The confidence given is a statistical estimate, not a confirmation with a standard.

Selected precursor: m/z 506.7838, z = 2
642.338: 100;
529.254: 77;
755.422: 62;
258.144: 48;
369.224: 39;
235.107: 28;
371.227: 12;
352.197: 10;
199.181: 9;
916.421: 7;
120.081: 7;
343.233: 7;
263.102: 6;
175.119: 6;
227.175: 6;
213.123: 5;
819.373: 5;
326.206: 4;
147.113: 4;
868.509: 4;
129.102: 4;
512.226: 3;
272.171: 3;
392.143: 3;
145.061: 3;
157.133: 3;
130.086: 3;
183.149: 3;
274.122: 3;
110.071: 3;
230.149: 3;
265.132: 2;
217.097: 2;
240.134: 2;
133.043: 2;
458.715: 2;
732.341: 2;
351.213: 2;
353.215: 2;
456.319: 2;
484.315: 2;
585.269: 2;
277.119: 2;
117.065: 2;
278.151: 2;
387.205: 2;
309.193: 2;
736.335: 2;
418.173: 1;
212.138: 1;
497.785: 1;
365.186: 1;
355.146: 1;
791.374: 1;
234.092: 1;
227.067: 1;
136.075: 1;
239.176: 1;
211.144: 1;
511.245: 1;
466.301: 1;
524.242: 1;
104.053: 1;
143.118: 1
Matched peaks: y1 +R = 175.119, y2 +P = 272.171, y3 +P = 369.224, y4 +C(+57.02) = 529.254, y4++ = 265.132, y5 +L = 642.338, y6 +L = 755.422, y7 +L = 868.509, b2 +SG = 145.061, b3 +L = 258.144, b4 +L = 371.227, b5 +L = 484.315, y3-H2O = 351.213, y3-NH3 = 352.197, y4-H2O = 511.245, y4-NH3 = 512.226, b3-H2O = 240.134, b4-H2O = 353.215, b5-H2O = 466.301, a2 = 117.065, a3 = 230.149, a4 = 343.233, a5 = 456.319, LL-CO internal = 199.181, LL internal = 227.175, LC(+57.02) internal = 274.122, C(+57.02)PP internal = 355.146, LLC(+57.02) internal = 387.205, imm C(cam) = 133.043
Candidate: SGLLLC(+57.02)PPR
Estimated probability: 99%
Not ruled out: none found
Mods: carbamidomethylation on C6
Share of listed intensity explained: 78%
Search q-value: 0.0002
Observed mass: 1011.553 Da
Order taken from the database: S1-G2

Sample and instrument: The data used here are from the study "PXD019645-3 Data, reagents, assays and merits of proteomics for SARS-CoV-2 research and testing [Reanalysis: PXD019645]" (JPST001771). Protein cleavage by trypsin. The instrument was Orbitrap Fusion Lumos.